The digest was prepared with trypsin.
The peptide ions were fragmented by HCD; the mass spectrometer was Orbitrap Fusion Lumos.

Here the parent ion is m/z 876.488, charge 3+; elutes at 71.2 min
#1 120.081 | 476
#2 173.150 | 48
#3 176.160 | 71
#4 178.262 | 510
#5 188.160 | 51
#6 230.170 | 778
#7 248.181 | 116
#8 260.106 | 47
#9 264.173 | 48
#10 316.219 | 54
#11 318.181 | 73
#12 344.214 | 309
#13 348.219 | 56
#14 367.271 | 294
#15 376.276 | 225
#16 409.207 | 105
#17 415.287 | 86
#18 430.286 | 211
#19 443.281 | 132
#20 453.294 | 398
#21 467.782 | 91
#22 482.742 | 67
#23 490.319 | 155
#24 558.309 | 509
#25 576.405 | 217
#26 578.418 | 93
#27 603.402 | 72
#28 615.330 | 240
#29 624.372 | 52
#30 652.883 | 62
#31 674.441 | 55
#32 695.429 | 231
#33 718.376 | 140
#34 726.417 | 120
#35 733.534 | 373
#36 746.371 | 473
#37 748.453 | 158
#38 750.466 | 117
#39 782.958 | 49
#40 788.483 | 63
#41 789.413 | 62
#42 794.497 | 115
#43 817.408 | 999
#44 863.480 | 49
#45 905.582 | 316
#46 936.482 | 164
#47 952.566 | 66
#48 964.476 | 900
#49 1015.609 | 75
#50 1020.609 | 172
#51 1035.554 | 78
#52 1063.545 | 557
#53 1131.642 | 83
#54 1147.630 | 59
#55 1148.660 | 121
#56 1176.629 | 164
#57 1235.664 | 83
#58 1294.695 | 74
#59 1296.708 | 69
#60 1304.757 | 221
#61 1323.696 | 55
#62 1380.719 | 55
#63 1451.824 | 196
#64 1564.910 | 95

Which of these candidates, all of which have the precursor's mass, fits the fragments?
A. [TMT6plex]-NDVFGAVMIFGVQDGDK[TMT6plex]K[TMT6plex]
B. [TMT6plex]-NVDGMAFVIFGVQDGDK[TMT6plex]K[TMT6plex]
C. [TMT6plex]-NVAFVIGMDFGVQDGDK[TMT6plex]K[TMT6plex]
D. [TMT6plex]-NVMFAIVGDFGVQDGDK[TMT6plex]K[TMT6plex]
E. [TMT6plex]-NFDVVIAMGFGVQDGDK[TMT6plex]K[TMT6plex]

B, which is [TMT6plex]-NVDGMAFVIFGVQDGDK[TMT6plex]K[TMT6plex].

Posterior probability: 0.99
Assigned peaks:
376.28,y1
733.53,y2
367.27,y2++
905.58,y4
453.29,y4++
1020.61,y5
1148.66,y6
624.37,y7++
1304.76,y8
652.88,y8++
1451.82,y9
726.42,y9++
1564.91,y10
782.96,y10++
344.21,b1
443.28,b2
558.31,b3
615.33,b4
746.37,b5
817.41,b6
964.48,b7
1063.55,b8
1176.63,b9
1323.70,b10
1380.72,b11
1131.64,y6-NH3
316.22,a1
415.29,a2
718.38,a5
789.41,a6
936.48,a7
1035.55,a8
260.11,internal GMA
318.18,internal AFV
120.08,immonium F
230.17,whole tag
Apparently also in the isolation window: [TMT6plex]-TVPPAVTGVTFLSGGQSEEEASINLNAINK[TMT6plex], charge 4, m/z 876.23; its peaks: b2 430.29, y2 490.32, y3 603.40, y4 674.44, b5 695.43, y5 788.48, b6 794.50, b8 952.57, y7 1015.61